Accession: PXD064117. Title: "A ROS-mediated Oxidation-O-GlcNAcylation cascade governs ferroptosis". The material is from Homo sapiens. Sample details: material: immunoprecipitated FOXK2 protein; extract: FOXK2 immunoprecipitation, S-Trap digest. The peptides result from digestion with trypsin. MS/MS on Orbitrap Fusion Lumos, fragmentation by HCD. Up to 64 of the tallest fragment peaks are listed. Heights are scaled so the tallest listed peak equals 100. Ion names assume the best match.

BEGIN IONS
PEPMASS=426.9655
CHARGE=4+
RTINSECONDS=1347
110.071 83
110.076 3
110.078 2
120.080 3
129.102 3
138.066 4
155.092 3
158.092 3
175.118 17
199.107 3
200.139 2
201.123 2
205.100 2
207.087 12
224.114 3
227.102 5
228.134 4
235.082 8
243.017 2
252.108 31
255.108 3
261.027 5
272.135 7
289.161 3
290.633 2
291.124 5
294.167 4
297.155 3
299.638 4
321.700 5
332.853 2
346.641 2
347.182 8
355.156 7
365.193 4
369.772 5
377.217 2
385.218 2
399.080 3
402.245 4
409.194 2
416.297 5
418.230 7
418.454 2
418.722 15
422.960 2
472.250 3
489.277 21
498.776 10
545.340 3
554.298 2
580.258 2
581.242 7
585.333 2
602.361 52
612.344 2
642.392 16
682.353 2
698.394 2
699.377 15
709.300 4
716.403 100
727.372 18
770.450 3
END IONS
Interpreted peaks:
  175.12 y1 +R
  416.30 y3 +LK
  545.34 y4 +E
  642.39 y5 +P
  321.70 y5^2
  770.45 y6 +Q
  498.78 y8^2 +PE
  332.85 y8^3
  294.17 b2 +RH
  409.19 b3 +N[Deamidated]
  205.10 b3^2
  581.24 b5 +GD
  291.12 b5^2
  709.30 b6 +Q
  355.16 b6^2
  158.09 y1-17
  200.14 y3-17^2
  377.22 y6-17^2
  554.30 y9-17^2
  346.64 b6-17^2
  110.07 immonium H
Top hit: RHN[Deamidated]GDQPEQPELKR
Est. probability: 99%
Molecular formula: C70H113N25O25
Error: -0.6 ppm
Bond coverage: 9 of 13
From protein: Forkhead box protein K2 (FOXK2, Q01167)
Protein positions: 618-631
Protein's organism: Homo sapiens
Measured neutral mass: 1703.833 Da